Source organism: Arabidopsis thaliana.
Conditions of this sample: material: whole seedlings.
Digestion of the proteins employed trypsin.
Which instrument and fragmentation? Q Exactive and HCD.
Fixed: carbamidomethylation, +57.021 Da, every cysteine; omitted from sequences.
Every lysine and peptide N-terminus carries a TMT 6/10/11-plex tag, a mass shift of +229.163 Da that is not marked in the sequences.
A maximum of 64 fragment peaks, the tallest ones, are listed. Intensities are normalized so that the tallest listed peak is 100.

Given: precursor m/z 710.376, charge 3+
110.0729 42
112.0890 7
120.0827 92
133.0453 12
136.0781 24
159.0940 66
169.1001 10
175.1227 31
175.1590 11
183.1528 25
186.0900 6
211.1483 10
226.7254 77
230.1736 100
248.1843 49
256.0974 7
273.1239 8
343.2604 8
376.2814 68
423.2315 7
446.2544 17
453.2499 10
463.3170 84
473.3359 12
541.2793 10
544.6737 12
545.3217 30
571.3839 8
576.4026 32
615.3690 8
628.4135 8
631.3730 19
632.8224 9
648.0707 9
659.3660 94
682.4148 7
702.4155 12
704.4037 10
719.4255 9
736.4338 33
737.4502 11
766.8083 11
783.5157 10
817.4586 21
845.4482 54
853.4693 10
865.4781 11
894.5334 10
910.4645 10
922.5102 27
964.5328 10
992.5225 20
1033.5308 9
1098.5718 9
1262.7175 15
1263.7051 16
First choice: DTVNWFSQGECLSK
Conf.: near certain
Not ruled out: none in contention
Chemical formula: C88[13C]8H147N21[15N]2O29S
Calculated mass: 2128.0665 Da
Bonds covered: 10 of 13
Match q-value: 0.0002
Measured neutral mass: 2128.106 Da
Stretches of unproven order: D1-T2, S7-G9
What each peak is: 120.08 immonium F | 133.05 immonium C(cam) | 159.09 immonium W | 186.09 QG internal | 230.17 intact tag | 273.12 SQG internal | 376.28 y1 | 446.25 b2 | 463.32 y2 | 545.32 b3 | 576.40 y3 | 631.37 a4 | 659.37 b4 | 736.43 y4 | 817.46 a5 | 845.45 b5 | 865.48 y5 | 964.53 a6 | 992.52 b6 | 1033.53 y7-NH3